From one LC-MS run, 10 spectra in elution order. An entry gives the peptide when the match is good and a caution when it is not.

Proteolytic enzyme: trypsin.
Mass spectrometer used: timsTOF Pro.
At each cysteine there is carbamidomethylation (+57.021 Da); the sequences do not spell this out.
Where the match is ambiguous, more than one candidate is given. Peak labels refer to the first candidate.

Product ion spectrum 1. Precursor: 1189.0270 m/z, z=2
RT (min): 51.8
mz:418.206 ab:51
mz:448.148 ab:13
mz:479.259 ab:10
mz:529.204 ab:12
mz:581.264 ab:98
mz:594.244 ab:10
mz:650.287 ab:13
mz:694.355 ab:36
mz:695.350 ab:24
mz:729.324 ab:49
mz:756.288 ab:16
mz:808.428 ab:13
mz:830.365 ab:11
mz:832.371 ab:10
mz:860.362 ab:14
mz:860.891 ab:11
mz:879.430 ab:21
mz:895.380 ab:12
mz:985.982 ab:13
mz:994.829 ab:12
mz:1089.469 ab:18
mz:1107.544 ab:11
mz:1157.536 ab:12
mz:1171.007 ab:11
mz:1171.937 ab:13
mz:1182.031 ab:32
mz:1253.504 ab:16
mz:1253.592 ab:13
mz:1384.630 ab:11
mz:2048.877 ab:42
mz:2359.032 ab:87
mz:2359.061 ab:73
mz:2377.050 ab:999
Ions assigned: y(3) +ENR at 418.206; y(4) +Y at 581.264; y(5) +I at 694.355; y(10) at 1253.592; b(11) at 1253.504; y(9)-NH3 at 1107.544; b(5)-H2O at 529.204; b(7)-H2O at 729.324; parent at 2377.050
Match: VTECGTVM[Oxidation]TEETDTIIYENR
Confidence in the match: 0.90
Measured neutral mass: 2376.039 Da

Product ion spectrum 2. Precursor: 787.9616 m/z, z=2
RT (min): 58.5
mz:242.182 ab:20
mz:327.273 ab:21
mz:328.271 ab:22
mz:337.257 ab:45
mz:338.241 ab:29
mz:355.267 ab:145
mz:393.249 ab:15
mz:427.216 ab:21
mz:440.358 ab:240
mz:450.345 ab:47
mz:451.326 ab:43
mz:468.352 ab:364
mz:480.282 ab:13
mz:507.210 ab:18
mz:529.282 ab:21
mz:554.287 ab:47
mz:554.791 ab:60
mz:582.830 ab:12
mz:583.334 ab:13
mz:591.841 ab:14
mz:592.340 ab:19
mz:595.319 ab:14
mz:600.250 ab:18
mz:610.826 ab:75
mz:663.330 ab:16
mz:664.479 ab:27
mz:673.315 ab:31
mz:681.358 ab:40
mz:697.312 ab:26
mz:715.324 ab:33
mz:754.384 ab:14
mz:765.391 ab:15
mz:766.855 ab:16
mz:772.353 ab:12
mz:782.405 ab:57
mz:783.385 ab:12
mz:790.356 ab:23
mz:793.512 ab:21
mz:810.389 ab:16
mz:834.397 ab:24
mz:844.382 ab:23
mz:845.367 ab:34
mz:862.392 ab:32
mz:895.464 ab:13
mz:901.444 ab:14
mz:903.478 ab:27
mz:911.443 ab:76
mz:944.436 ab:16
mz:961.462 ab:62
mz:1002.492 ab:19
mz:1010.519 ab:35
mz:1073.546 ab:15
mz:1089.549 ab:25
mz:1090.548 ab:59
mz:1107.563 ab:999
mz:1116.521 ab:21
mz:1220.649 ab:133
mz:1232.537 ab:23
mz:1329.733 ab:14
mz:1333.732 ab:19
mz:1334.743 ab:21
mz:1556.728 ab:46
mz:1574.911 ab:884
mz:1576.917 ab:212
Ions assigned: y(3) +FVK at 393.249; y(4) +S at 480.282; y(6) +SN at 681.358; y(7) +T at 782.405; y(8) +E at 911.443; y(9) +V at 1010.519; y(10) +P at 1107.563; y(10)^2+ at 554.287; y(11) +I at 1220.649; y(11)^2+ at 610.826; y(12) +I at 1333.732; b(2) +KL at 242.182; b(3) +I at 355.267; b(4) +I at 468.352; b(6) +PV at 664.479; b(7) +E at 793.512; b(11)^2+ at 591.841; b(12) +F at 1329.733; y(7)-NH3 at 765.391; y(10)-H2O at 1089.549; y(10)-NH3 at 1090.548; b(3)-H2O at 337.257; b(3)-NH3 at 338.241; b(4)-H2O at 450.345; b(4)-NH3 at 451.326; b(11)-H2O^2+ at 582.830; b(11)-NH3^2+ at 583.334; a(3) at 327.273; a(4) at 440.358; parent at 1574.911; internal PVET at 427.216; y(10)^2+ isotope at 554.791; b(11)^2+ isotope at 592.340; y(12) isotope at 1334.743
Match: KLIIPVETSNSFVK
Confidence in the match: 0.99
Measured neutral mass: 1573.909 Da

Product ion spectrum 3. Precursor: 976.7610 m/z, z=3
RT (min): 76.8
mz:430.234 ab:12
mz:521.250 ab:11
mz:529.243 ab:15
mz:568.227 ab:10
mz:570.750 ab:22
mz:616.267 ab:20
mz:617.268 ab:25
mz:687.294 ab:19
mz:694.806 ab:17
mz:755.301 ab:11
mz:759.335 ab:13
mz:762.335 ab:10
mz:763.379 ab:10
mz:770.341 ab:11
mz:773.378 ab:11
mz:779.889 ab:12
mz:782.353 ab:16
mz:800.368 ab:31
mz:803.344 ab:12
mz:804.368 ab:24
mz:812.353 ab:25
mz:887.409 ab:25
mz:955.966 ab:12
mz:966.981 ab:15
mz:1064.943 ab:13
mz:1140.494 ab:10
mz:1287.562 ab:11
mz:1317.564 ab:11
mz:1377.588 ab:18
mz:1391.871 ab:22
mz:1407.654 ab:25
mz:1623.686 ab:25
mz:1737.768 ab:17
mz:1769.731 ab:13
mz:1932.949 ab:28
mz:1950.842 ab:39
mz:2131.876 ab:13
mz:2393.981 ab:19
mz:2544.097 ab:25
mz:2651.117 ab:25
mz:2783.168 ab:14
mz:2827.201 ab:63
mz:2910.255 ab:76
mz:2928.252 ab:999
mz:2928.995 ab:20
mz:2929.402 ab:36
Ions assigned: y(9) at 1140.494; y(9)^2+ at 570.750; y(10) +F at 1287.562; y(11)^2+ +T at 694.806; y(18)^2+ at 1064.943; y(22) at 2544.097; y(25) +PGE at 2827.201; b(7) at 687.294; b(8) +L at 800.368; b(9) +S at 887.409; b(22) at 2393.981; b(24) +AW at 2651.117; y(12)-H2O^2+ at 759.335; b(6)-H2O at 568.227; b(16)-H2O at 1623.686; parent at 2928.252
Match: TPGESNTLSCTTSGFTFSSYHMAWMK
Confidence in the match: 0.90
Measured neutral mass: 2927.261 Da

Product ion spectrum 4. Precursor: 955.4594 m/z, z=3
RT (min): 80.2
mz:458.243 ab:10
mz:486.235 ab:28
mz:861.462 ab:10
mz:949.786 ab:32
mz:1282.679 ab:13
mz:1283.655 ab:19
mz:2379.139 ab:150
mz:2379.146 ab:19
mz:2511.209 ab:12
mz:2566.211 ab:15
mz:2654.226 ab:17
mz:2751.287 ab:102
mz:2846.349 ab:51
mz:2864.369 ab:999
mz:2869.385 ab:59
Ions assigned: y(9) at 861.462; y(13) at 1282.679; y(23) at 2379.146; y(26) +SGM at 2654.226; y(27) +P at 2751.287; b(5) at 486.235; a(5) at 458.243; parent-NH3^3+ at 949.786; parent at 2864.369
Match: LPSGMPSSLETFYGDHNGISSIAAGDLK
Confidence in the match: 0.60
Measured neutral mass: 2863.356 Da

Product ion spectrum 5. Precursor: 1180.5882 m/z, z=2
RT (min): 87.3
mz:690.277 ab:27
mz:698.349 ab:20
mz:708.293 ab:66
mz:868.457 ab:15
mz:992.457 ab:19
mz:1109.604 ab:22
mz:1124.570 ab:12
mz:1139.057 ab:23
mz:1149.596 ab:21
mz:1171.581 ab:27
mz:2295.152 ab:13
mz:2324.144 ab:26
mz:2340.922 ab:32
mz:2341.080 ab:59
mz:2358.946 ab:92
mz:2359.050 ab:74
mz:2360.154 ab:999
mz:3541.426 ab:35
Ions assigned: y(6) at 698.349; y(8) +GL at 868.457; y(10) +LQ at 1109.604; b(8) at 708.293; b(8)-H2O at 690.277; parent-H2O^2+ at 1171.581; parent at 2360.154
Match: GGGYGSTQPTM[Oxidation]VVLQGLSGYLMK
Confidence in the match: 0.60
Measured neutral mass: 2359.162 Da

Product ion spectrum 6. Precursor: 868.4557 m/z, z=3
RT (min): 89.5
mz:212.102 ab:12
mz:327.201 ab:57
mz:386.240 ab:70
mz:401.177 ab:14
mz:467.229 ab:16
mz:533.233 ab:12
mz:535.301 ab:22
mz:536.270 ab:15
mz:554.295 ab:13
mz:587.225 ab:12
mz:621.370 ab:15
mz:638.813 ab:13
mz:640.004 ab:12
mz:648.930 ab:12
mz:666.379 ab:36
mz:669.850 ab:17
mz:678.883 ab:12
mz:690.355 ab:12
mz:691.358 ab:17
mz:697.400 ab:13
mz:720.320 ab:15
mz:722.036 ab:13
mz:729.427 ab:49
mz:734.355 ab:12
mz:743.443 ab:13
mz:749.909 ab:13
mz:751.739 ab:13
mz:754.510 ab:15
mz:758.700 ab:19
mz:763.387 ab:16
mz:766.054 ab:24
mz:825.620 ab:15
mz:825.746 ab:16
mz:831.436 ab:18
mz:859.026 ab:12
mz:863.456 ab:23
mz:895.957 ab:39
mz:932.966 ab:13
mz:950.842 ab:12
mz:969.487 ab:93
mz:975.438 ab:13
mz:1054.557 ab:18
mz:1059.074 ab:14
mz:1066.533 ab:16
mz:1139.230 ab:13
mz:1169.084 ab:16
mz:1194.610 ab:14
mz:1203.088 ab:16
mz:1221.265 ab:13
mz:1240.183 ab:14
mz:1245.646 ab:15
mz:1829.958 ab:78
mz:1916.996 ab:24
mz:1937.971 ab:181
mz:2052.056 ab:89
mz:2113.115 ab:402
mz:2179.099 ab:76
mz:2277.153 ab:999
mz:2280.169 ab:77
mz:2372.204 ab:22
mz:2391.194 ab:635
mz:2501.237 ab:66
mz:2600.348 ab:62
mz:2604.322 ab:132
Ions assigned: y(4) at 386.240; y(7) +PFV at 729.427; y(10)^2+ +PKD at 535.301; y(14)^2+ at 749.909; y(15)^2+ +Y at 831.436; y(16)^2+ +E at 895.957; y(17) +F at 1937.971; y(17)^2+ at 969.487; y(20) +PEI at 2277.153; y(21) +N at 2391.194; y(22)^2+ +V at 1245.646; b(3) +LVN at 327.201; b(6) +PEI at 666.379; b(5)-NH3 at 536.270; internal NP at 212.102
Match: LVNPEIFEYSGVWPKDPFVPAAK
Confidence in the match: 0.90
Measured neutral mass: 2602.345 Da

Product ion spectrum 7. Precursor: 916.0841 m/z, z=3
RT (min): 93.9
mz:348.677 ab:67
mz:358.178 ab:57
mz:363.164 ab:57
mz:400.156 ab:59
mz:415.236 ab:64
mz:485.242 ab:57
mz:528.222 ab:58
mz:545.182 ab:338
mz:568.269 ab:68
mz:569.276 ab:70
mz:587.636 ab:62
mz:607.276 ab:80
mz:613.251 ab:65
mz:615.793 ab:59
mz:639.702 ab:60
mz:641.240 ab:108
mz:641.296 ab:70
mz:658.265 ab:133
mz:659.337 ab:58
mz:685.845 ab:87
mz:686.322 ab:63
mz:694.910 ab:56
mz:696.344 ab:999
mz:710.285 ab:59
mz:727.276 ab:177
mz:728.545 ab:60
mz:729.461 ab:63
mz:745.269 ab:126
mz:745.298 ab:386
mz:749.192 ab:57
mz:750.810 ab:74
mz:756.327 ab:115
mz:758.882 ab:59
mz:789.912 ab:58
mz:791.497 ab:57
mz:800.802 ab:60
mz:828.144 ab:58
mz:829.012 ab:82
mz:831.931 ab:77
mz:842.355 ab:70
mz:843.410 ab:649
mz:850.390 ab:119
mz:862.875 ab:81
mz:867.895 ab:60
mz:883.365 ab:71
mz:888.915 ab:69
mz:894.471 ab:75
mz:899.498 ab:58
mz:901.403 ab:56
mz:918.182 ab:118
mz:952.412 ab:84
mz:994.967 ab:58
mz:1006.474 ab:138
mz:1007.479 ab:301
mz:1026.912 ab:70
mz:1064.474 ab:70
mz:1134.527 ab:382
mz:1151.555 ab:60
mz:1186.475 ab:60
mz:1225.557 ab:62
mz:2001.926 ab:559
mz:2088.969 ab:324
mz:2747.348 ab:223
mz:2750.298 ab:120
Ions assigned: y(3) +FYR at 485.242; y(5) +PN at 696.344; y(5)^2+ at 348.677; y(6) +F at 843.410; y(7) +Y at 1006.474; y(8) +Q at 1134.527; y(16) at 2001.926; y(17) +S at 2088.969; b(5) at 545.182; b(6) +L at 658.265; b(7) +S at 745.298; b(8) +P at 842.355; y(9)-NH3^2+ at 615.793; b(6)-NH3 at 641.240
Match: DEGNELSPEDGLQDLQYFPNFYR
Confidence in the match: 0.90
Measured neutral mass: 2745.230 Da

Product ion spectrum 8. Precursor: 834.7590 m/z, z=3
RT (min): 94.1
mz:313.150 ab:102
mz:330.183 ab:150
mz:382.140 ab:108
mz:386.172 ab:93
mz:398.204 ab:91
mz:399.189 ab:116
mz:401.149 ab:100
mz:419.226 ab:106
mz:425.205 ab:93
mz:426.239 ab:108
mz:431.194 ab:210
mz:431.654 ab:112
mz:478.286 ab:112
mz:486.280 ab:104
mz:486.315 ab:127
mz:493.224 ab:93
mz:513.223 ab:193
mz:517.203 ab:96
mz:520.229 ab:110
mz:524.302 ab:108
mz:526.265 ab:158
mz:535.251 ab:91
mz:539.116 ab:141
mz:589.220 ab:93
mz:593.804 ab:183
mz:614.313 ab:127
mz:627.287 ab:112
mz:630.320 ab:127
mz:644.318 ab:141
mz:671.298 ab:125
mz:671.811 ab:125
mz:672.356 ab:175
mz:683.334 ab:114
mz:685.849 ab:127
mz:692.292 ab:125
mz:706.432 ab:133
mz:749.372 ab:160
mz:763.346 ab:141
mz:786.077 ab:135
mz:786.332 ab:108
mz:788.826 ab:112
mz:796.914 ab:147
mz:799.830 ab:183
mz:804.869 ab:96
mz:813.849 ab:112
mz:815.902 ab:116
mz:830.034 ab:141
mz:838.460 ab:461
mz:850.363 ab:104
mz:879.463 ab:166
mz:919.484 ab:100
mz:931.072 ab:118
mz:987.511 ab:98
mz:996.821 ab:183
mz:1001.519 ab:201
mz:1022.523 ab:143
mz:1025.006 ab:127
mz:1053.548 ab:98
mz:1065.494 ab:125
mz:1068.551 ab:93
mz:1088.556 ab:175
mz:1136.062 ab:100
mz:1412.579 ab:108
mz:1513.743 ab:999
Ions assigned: y(7) at 838.460; y(8) +Y at 1001.519; y(9) +S at 1088.556; y(14) at 1513.743; b(4) at 431.194; y(11)-NH3^2+ at 614.313; b(5)-H2O at 526.265; b(11)-H2O at 1068.551; internal PGDGVS at 513.223
Match: EGMILAFGGLPGDGVSYSSIQYLK
Confidence in the match: 0.60
Measured neutral mass: 2501.255 Da

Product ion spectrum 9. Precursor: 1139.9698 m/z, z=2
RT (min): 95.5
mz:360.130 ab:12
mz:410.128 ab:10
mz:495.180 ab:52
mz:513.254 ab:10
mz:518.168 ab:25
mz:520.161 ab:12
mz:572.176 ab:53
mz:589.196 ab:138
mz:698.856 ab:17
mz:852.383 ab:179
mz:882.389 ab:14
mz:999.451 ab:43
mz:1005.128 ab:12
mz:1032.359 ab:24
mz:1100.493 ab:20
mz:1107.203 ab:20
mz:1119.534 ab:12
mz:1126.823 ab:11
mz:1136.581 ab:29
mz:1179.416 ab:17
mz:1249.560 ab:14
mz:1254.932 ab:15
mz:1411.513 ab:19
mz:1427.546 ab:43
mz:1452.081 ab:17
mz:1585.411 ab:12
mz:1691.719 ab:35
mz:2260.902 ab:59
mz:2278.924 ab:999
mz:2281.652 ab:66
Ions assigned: y(3) +CCR at 495.180; y(6) +PFL at 852.383; y(7) +F at 999.451; y(8) +T at 1100.493; b(4) at 518.168; b(5) +A at 589.196; b(8) +PCW at 1032.359; b(9) +F at 1179.416; b(11) +TF at 1427.546; b(5)-NH3 at 572.176; parent at 2278.924
Match: CQNDAPCWFTFPFLCCR
Confidence in the match: 0.90
Measured neutral mass: 2277.925 Da

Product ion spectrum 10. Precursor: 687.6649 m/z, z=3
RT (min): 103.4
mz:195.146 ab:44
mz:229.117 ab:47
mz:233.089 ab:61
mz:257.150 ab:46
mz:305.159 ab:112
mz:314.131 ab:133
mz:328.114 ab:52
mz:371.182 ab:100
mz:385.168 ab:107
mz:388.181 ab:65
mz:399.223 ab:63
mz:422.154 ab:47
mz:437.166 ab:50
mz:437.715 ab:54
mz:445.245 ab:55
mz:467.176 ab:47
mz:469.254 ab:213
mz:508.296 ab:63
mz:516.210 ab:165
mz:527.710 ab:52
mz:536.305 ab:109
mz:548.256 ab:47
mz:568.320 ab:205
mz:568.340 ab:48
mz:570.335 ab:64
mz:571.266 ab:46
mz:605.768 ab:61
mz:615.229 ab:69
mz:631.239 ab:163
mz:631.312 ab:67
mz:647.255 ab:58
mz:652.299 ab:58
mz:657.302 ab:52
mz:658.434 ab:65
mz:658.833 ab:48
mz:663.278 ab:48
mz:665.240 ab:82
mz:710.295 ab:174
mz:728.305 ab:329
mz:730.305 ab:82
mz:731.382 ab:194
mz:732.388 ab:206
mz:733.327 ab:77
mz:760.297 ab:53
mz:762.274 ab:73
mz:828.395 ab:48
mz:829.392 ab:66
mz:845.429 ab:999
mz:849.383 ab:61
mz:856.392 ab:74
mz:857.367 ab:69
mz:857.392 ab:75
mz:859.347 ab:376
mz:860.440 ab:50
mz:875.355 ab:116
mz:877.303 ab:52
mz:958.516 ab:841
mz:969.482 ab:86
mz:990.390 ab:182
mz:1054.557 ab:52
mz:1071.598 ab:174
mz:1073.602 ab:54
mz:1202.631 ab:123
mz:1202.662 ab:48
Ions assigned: y(3) +FFR at 469.254; y(4) +V at 568.320; y(5) +Y at 731.382; y(6) +N at 845.429; y(7) +I at 958.516; y(8) +L at 1071.598; y(8)^2+ at 536.305; y(9) +M at 1202.631; b(2) +DL at 229.117; b(7) at 728.305; b(8) +M at 859.347; b(9) +M at 990.390; y(2)-NH3 at 305.159; y(6)-NH3 at 828.395; y(8)-NH3 at 1054.557; y(10)-NH3^2+ at 658.833; b(7)-H2O at 710.295; internal PDT at 314.131; internal DPD at 328.114; internal PDTA at 385.168; internal PDTAM at 516.210; internal PDTAMM at 647.255
Match: DLDPDTAMMLINYVFFR
Confidence in the match: 0.99
Measured neutral mass: 2059.973 Da